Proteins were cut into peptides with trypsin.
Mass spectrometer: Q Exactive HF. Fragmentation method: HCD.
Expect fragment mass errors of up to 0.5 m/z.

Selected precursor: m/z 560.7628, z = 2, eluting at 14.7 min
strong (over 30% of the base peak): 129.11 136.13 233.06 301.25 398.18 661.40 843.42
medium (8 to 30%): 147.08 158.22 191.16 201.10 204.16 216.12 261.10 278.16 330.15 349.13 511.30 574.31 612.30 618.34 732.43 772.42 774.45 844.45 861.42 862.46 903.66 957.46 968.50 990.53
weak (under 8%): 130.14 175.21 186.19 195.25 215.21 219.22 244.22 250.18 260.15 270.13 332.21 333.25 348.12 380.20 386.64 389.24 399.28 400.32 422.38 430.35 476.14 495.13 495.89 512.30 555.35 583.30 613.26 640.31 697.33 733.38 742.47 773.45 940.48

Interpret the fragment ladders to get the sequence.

Precursor record: m/z 560.7628 | charge 2+ | neutral mass 1119.511 Da.

y ions in order from the C-terminus, measured from water plus a proton (19.018):
y1 147.08: +128.06 = K/Q
y2 204.16: +57.08 = G
y4 398.18: +194.02 = a gap that could be G + H, or P + P
y5 511.30: +113.12 = L/I
y6 612.30: +101.00 = T
y7 772.42: +160.12 = C(+57.02)
y8 843.42: +71.00 = A
y9 957.46: +114.04 = N
MH+ - last y ion: 163.06 = Y

b-ion ladder, read starting at the N-terminus, from a single proton (1.007):
b2 278.16: +277.15 = a gap that could be N + Y
b3 349.13: +70.97 = A

Result: YNAC[Carbamidomethyl]TL[gap 194.02]G(K/Q), incomplete where a mass is shown. L is written for L/I.

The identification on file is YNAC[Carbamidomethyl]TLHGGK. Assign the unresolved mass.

194.02 Da is HG, whose residues add up to 194.080.
Total: 1119.513 Da calculated, 1119.511 Da from the precursor.

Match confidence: 99%
Fragment assignments: 147.08 y1+, 204.16 y2+, 398.18 y4+, 511.30 y5+, 612.30 y6+, 772.42 y7+, 386.64 y7++, 843.42 y8+, 957.46 y9+, 278.16 b2+, 349.13 b3+, 129.11 y1-H2O+, 186.19 y2-H2O+, 244.22 y3-NH3+, 380.20 y4-H2O+, 940.48 y9-NH3+, 260.15 b2-H2O+, 332.21 b3-NH3+, 250.18 a2+, 261.10 y3+ or b2-NH3+, 399.28 y4+ iso1, 613.26 y6+ iso1, 773.45 y7+ iso1, 844.45 y8+ iso1